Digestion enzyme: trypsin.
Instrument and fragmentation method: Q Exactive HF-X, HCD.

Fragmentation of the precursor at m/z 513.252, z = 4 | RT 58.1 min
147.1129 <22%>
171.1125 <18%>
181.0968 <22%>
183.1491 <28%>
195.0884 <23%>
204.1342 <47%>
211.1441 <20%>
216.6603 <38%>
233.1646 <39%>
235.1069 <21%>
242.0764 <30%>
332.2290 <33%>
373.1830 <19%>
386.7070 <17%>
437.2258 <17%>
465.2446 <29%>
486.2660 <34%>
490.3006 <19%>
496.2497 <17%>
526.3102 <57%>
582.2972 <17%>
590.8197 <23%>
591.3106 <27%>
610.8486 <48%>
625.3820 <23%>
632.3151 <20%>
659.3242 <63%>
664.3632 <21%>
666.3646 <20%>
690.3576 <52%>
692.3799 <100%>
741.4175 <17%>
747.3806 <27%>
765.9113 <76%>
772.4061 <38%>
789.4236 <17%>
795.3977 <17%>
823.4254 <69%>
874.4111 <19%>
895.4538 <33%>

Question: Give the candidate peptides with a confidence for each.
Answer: [Acetyl]-SMGSDFYLRYYVGHKGK [confident, 99%]

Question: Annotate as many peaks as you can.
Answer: {"y(1)": 147.11, "y(2)": 204.13, "y(3)": 332.23, "y(5)": 526.31, "y(6)": 625.38, "y(10)^2": 610.85, "y(11)^2": 692.38, "y(12)^2": 765.91, "y(13)^2": 823.43, "y(15)^2": 895.45}